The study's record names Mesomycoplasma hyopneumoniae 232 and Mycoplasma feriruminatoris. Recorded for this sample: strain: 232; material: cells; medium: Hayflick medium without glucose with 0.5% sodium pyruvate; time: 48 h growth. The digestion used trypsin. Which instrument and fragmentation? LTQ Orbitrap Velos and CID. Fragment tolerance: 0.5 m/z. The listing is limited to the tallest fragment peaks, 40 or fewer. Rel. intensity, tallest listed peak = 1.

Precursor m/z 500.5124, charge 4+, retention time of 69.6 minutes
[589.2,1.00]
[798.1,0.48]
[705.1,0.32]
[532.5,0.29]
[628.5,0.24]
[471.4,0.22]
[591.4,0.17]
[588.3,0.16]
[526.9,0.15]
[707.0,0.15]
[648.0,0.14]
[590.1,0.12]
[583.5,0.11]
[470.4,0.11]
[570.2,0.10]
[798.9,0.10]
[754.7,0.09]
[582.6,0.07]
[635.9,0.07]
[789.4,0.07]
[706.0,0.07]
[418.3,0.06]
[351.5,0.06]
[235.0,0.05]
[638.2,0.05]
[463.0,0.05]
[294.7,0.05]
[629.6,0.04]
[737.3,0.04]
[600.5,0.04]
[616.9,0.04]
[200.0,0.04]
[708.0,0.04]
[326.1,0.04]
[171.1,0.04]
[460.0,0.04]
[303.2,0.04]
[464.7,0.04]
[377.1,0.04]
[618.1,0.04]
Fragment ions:
303.2	y(2)
418.3	y(3)
588.3	y(5)
294.7	y(5)^2
526.9	y(9)^2
648.0	y(11)^2
705.1	y(12)^2
470.4	y(12)^3
754.7	y(13)^2
798.1	y(14)^2
532.5	y(14)^3
589.2	y(16)^3
235.0	b(2)
600.5	b(11)^2
570.2	y(15)^3 or y(5)-H2O
Possible sequences:
1. SM[Oxidation]GISVNLEHDVIGIDRK [99%]
Elemental formula: C84H143N25O29S | Theoretical neutral mass: 1998.0204 Da | Source protein: NADH oxidase (NOxase) (nox, Q601A3) | Taxon: Mesomycoplasma hyopneumoniae